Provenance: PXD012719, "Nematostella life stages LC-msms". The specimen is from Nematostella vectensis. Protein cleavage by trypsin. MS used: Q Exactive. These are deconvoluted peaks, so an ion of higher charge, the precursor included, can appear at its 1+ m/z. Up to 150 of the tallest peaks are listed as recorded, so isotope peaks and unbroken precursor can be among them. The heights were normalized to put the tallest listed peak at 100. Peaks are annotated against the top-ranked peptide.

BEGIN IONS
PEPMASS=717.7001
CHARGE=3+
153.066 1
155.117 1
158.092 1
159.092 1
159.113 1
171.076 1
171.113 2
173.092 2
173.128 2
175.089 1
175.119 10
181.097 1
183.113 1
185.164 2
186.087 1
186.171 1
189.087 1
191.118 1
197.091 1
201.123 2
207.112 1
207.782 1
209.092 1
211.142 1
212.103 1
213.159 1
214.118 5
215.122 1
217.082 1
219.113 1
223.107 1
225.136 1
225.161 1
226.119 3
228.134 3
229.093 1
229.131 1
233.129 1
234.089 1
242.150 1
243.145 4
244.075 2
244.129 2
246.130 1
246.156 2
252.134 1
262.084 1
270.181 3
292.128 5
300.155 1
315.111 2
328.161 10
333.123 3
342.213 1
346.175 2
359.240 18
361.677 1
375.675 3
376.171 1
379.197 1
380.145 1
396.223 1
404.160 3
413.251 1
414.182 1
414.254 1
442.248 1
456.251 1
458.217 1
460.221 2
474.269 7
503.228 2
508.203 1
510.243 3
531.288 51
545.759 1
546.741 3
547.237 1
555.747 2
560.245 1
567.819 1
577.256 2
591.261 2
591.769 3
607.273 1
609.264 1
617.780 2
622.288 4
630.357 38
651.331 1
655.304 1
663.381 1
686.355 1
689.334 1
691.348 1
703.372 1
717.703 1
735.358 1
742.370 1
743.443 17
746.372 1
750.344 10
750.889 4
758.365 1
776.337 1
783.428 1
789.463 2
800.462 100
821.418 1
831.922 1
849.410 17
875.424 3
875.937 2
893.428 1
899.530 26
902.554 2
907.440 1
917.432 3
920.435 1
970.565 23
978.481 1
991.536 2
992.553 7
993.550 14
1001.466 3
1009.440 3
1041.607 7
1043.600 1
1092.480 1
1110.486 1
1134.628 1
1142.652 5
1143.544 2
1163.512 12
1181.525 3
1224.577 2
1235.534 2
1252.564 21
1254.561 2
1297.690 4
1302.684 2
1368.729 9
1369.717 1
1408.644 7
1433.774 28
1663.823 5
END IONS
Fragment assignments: y1 (175.119), y2 (246.156), y3 (359.240), y4 (474.269), y5 (531.288), y6 (630.357), y7 (743.443), y8 (800.462), y9 (899.530), y10 (970.565), y11 (1041.607), y12 (1142.652), y13 (1302.684), b2 (243.145), b5 (622.288), b6 (750.344), b6++ (375.675), b7 (849.410), b8 (1009.440), b9 (1110.486), b9++ (555.747), b10 (1181.525), b10++ (591.261), b11 (1252.564), b13 (1408.644), y1-NH3 (158.092), y2-NH3 (229.131), y3-NH3 (342.213), b2-H2O (225.136), b2-NH3 (226.119), b9-H2O (1092.480), b9-H2O++ (546.741), b10-H2O (1163.512), b11-NH3 (1235.534), b11-H2O++ (617.780), a7 (821.418), prec+++ (717.703), internal AV (171.113), internal TA (173.092), internal LV-CO (185.164), internal SE-CO (189.087), internal LV (213.159), internal SE (217.082), internal QV (228.134), internal C[Carbamidomethyl]T-CO (234.089), internal AAV (242.150), internal C[Carbamidomethyl]T-H2O (244.075), internal TAA (244.129), internal C[Carbamidomethyl]T (262.084), internal VGL (270.181), internal YQ (292.128), internal DIA (300.155), internal C[Carbamidomethyl]TA-H2O (315.111), internal C[Carbamidomethyl]TA (333.123), internal SEY (380.145), internal C[Carbamidomethyl]TAA (404.160), internal SEYQ (508.203)
Candidate: NKSEYQVC[Carbamidomethyl]TAAVGLVGDIAR - 99%
PTMs: carbamidomethylation on C8
Elemental formula: C91H151N27O31S
Calculated mass: 2150.0790 Da
Matched intensity: 72%
Bonds covered: 16 of 19
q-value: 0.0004
Measured neutral mass: 2150.078 Da
Order not shown by the fragments: N1-K2, S3-Y5